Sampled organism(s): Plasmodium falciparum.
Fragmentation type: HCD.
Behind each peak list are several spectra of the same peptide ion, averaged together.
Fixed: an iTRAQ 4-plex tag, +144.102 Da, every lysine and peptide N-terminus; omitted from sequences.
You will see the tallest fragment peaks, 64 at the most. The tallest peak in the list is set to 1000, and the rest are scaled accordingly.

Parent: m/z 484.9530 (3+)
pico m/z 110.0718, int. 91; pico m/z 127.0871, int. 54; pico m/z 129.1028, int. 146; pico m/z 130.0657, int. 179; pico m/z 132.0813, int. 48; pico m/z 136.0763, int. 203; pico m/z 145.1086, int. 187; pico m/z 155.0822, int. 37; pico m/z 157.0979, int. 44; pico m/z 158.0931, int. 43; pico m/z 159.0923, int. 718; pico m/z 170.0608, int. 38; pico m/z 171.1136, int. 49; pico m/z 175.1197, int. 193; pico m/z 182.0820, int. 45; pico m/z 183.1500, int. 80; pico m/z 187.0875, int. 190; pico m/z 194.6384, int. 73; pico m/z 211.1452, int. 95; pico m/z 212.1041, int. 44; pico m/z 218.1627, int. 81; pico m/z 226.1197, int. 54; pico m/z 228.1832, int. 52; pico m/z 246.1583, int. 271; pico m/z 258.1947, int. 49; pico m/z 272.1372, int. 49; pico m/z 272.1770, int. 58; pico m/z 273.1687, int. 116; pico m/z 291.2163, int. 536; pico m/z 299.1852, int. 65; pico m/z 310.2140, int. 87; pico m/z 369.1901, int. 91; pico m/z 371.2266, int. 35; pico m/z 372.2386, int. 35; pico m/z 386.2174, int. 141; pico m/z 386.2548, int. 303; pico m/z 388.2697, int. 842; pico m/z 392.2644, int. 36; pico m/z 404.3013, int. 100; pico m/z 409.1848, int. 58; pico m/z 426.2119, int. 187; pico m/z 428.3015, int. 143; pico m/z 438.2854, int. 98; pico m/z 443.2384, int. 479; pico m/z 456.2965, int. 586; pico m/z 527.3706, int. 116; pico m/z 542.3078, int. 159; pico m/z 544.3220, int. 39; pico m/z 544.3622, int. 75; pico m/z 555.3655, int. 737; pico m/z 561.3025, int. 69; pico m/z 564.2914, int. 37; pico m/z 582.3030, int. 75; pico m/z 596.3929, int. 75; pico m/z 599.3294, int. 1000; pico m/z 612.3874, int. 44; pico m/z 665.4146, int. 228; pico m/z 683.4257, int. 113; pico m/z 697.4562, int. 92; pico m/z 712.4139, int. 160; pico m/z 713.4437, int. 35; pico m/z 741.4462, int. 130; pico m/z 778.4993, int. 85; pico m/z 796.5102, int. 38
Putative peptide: TPIVWIGVGPNR
Reliability: near certain
Elemental formula: C65[13C]3H109N18[15N]O16; Share of listed intensity explained: 61%; Backbone bonds with an ion: 9 of 11; Protein: Adenylosuccinate synthetase (Adss, Q8IDF6); Protein positions: 419-430; Organism: Plasmodium falciparum; Order taken from the database: P2-I3, P10-N11
Assigned peaks:
y1: 175.1197
y3: 386.2174
y4: 443.2384
y5: 542.3078
y6: 599.3294
y7: 712.4139
b1: 246.1583
b3: 456.2965
b4: 555.3655
b5: 741.4462
y1-NH3: 158.0931
y2-NH3: 272.1372
y3-NH3: 369.1901
y4-NH3: 426.2119
y6-NH3: 582.3030
b3-H2O: 438.2854
a1: 218.1627
a3: 428.3015
a4: 527.3706
a5: 713.4437
internal-GP-CO: 127.0871
internal-GV-CO: 129.1028
internal-GP: 155.0822
internal-GV: 157.0979
internal-IG: 171.1136
internal-PI-CO: 183.1500
internal-PI: 211.1452
internal-PN: 212.1041
internal-PIV: 310.2140
imm W: 159.0923
intact tag: 145.1086